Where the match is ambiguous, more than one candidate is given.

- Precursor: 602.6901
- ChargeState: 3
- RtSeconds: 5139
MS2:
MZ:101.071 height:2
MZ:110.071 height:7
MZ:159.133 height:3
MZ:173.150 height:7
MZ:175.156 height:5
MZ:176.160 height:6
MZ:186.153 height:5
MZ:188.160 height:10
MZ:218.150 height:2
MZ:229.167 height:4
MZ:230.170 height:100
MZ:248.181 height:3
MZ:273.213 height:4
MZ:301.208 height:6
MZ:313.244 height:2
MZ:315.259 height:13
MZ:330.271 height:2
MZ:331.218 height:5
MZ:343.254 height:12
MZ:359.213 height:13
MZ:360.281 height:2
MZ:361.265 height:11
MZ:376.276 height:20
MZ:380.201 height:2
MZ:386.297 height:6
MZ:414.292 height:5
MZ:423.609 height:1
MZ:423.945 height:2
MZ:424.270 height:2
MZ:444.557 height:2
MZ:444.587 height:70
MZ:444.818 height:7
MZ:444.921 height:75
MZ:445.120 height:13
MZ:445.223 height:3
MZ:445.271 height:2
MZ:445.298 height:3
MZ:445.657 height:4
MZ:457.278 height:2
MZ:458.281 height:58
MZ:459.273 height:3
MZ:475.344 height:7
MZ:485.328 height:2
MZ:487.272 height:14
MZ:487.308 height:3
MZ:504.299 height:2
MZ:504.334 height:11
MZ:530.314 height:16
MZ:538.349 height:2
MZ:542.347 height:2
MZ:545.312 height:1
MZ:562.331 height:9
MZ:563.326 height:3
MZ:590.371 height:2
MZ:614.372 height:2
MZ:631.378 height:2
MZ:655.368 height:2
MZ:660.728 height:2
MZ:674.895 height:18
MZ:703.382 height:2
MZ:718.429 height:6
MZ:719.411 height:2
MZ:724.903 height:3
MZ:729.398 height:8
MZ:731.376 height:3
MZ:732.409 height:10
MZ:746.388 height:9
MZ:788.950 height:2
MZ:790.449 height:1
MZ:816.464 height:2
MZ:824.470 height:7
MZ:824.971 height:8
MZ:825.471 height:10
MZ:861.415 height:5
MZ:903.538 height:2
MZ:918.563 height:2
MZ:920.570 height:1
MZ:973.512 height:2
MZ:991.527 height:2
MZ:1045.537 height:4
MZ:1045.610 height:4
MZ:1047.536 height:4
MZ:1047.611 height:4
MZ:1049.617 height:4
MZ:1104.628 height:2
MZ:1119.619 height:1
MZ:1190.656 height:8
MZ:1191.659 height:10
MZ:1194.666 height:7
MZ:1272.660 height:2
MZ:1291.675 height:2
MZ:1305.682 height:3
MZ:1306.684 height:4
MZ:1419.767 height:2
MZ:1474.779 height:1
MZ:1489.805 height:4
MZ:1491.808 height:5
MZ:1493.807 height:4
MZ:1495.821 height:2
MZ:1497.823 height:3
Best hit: [TMT6plex]-LN[Deamidated]SGEK[TMT6plex]DVQK[TMT6plex], almost certain, 99%
Molecular formula: C70[13C]12H139N16[15N]3O25
Mass error: -1.0 ppm
Cleavages seen: 7 of 9
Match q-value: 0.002
Protein: Semenogelin-2 (SEMG2, Q02383)
Species: Homo sapiens
Identified fragments:
101.071 → imm Q
230.170 → intact tag
315.259 → a1
343.254 → b1
376.276 → y1
458.281 → b2
487.308 → y2-17
504.334 → y2
538.349 → y5(2+)
545.312 → b3
631.378 → y7(2+)
674.895 → y8(2+)
703.382 → a5
718.429 → y4
731.376 → b5
732.409 → y9(2+)
903.538 → precursor(2+)

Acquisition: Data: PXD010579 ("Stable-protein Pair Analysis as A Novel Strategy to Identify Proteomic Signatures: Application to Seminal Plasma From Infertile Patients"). This one is from Homo sapiens. Cell-free seminal plasma; reduction with TCEP, alkylation with IAA, acetone precipitation, trypsin digestion; TMT 10-plex labelling, C18 clean-up; nano-LC C18 320 min gradient on LTQ-Orbitrap Velos, positive mode, top-50 HCD MS2. The sample: material: seminal plasma. Digest: trypsin. How were the spectra acquired? On LTQ Orbitrap Velos, using HCD.